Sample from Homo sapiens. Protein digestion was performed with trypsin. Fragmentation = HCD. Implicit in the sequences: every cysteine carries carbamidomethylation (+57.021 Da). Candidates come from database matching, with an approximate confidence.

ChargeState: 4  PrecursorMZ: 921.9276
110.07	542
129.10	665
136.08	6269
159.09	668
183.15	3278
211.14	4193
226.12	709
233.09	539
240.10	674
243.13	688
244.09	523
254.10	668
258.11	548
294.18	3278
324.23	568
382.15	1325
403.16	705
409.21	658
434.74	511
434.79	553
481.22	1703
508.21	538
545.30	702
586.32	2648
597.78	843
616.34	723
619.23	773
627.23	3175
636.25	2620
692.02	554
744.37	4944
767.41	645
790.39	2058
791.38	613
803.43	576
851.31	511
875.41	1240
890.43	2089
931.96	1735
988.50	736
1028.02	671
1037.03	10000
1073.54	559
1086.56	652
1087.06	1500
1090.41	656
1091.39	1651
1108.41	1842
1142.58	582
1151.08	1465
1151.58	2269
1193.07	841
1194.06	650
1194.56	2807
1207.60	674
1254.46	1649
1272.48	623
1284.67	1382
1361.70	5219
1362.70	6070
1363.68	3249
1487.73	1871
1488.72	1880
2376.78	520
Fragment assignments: 294.18 y2; 409.21 y3; 790.39 y6; 1487.73 y12; 744.37 y12(2+); 875.41 y14(2+); 931.96 y15(2+); 988.50 y16(2+); 1037.03 y17(2+); 1086.56 y18(2+); 1151.08 y19(2+); 258.11 b2; 508.21 b4; 1108.41 b9; 129.10 y1-H2O; 1028.02 y17-H2O(2+); 1142.58 y19-NH3(2+); 240.10 b2-H2O; 403.16 b3-H2O; 619.23 b5-H2O; 1090.41 b9-H2O; 1091.39 b9-NH3; 1254.46 b10-NH3; 183.15 internal-PL-CO; 211.14 internal-PL; 243.13 internal-IE; 244.09 internal-EN; 324.23 internal-PLI; 586.32 internal-PLIFD; 110.07 immonium H; 136.08 immonium Y; 1087.06 y18(2+) M+1; 1151.58 y19(2+) M+1
Putative peptide: QEYSENNENYIEVPLIFDPVTREDLHMDFK [0.90]
Mods: none; Explained intensity: 58%; Bond coverage: 13 of 29; Measured neutral mass: 3683.681 Da; Order taken from the database: Q1-E2, Y3-S4, E5-N9, Y10-I11, F17-D18, P19-D24, L25-M27, F29-K30